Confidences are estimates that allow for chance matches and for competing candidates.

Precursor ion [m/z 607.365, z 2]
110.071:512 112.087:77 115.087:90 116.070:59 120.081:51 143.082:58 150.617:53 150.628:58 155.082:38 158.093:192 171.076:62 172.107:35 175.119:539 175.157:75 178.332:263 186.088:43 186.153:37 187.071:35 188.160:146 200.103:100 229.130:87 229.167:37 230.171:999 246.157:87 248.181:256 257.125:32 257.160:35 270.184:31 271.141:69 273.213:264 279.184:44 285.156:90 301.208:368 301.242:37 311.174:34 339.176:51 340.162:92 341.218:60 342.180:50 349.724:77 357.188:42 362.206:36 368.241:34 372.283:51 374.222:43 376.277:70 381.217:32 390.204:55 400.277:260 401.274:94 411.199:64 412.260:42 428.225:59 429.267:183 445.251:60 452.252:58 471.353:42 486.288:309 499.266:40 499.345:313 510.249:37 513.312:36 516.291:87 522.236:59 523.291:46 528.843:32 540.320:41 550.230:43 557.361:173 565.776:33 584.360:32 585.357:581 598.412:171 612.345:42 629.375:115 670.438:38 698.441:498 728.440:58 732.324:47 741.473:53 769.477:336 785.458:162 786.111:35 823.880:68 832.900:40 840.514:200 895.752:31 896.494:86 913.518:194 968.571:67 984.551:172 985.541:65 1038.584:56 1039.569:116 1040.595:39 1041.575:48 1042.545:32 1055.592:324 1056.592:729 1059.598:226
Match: [TMT6plex]-AQGVLAAQAR
Confidence: 0.99
Modifications: a TMT 6/10/11-plex tag on the N-terminus | Molecular formula: C49[13C]4H93N16[15N]O15 | Theoretical neutral mass: 1212.7142 Da | Share of listed intensity explained: 51% | Bonds covered: 9 of 9 | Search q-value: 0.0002 | Source protein: Laminin subunit beta-2 (LAMB2, P55268) | Species: Homo sapiens | Precursor neutral mass: 1212.715 Da
Marked peaks: 112.087 imm(R-NH3) | 158.093 y1-NH3 | 175.119 y1 | 229.130 y2-NH3 | 230.171 cleaved tag | 246.157 y2 | 270.184 internal GVL | 271.141 internal AAQ | 273.213 a1 | 285.156 internal QGV | 301.208 b1 | 341.218 internal GVLA | 342.180 internal AAQA | 357.188 y3-NH3 | 401.274 a2 | 428.225 y4-NH3 | 429.267 b2 | 445.251 y4 | 486.288 b3 | 499.266 y5-NH3 | 516.291 y5 | 557.361 a4 | 585.357 b4 | 612.345 y6-NH3 | 629.375 y6 | 698.441 b5 | 728.440 y7 | 769.477 b6 | 785.458 y8 | 840.514 b7 | 896.494 y9-NH3 | 913.518 y9 | 968.571 b8

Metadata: Species: Homo sapiens. Sample conditions: material: lower extremity artery. Protease for the digest: trypsin. Acquired on TripleTOF 5600 with HCD.